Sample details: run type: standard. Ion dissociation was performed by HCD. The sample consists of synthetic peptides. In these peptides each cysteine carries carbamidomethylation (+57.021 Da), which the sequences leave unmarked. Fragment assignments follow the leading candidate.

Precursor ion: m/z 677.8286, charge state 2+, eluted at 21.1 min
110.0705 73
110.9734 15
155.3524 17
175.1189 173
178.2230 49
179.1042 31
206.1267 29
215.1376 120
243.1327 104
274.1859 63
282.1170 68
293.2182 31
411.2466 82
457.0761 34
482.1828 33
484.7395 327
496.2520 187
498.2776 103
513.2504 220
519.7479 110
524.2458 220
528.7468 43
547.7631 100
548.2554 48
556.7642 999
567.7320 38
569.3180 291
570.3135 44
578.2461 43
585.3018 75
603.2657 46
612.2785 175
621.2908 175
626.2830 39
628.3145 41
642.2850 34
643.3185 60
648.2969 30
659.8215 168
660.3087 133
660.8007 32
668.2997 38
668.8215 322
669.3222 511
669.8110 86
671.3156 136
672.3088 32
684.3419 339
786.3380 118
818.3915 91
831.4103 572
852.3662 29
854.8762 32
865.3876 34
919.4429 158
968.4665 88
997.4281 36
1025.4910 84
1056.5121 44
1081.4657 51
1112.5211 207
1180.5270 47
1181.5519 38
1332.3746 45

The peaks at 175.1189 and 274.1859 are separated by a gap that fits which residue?
The match is valine (V): gap 99.0670, residue mass 99.0684.

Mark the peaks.
y_1 +R 175.1189 | y_2 +V 274.1859 | y_3 +H 411.2466 | y_4 +S 498.2776 | y_5 +A 569.3180 | y_6 +D 684.3419 | y_7 +F 831.4103 | y_8 +H 968.4665 | y_8 2+ 484.7395 | y_9 +G 1025.4910 | y_9 2+ 513.2504 | y_10 +S 1112.5211 | y_10 2+ 556.7642 | y_11 2+ +E 621.2908 | b_2 +LE 243.1327 | b_5 +SGH 524.2458 | b_6 +F 671.3156 | b_7 +D 786.3380 | b_10 +ASH 1081.4657 | b_11 +V 1180.5270 | y_10-H2O 2+ 547.7631 | y_10-NH3 2+ 548.2554 | y_11-H2O 2+ 612.2785 | a_2 215.1376 | a_5 496.2520 | a_6 643.3185 | p-H2O 2+ 668.8215 | p-NH3 2+ 669.3222 | internal SGH 282.1170 | immonium H 110.0705

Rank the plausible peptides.
* LESGHFDASHVR | 99%